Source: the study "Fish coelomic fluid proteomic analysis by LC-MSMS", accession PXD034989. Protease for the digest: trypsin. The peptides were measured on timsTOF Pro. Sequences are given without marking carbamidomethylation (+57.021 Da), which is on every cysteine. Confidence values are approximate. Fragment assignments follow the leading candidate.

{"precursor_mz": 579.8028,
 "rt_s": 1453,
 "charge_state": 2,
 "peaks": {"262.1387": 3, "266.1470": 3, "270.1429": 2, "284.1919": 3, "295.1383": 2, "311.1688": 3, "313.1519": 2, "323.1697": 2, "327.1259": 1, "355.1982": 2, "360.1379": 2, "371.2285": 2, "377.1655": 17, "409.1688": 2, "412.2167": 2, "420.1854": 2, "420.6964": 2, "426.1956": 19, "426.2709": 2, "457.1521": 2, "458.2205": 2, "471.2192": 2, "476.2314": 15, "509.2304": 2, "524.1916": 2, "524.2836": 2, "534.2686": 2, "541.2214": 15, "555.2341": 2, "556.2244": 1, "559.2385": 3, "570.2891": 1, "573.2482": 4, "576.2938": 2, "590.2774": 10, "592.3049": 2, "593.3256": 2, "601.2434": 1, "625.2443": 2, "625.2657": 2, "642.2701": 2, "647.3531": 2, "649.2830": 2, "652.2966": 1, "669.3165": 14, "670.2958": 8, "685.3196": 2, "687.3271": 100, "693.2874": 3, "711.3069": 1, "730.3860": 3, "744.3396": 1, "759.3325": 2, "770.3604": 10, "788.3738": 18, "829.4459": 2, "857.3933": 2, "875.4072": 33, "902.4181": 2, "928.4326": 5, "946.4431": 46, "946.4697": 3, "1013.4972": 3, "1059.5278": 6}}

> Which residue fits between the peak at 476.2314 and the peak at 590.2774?
The gap equals 114.0460 and corresponds to asparagine (N), which has a residue mass of 114.0429.

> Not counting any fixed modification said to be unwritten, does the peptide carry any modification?
None to report.

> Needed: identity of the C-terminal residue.
Lysine, symbol K.

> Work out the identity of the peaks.
y2 (262.14); y3 (377.17); y4 (476.23); y5 (590.28); y6 (687.33); y7 (788.37); y8 (875.41); y9 (946.44); y10 (1059.53); b4 (371.23); y3-NH3 (360.14); y4-H2O (458.22); y5-NH3 (573.25); y6-H2O (669.32); y6-NH3 (670.30); y7-H2O (770.36); y8-H2O (857.39); y9-H2O (928.43); internal TPN-H2O (295.14); internal PNV (311.17); internal TPN (313.15); internal TPNV (412.22); internal PNVD (426.20); internal PNVDD (541.22)

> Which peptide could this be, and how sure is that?
VLASTPNVDDK 99%

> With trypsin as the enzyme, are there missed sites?
Missed sites: 0.

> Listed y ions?
y2, y3, y4, y5, y6, y7, y8, y9 and y10.

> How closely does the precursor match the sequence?
theoretical_mz=579.8037; error=-1.5 ppm.

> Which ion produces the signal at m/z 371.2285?
At m/z 371.2285: b4, corresponding to the first 4 residues (VLAS), charge 1+.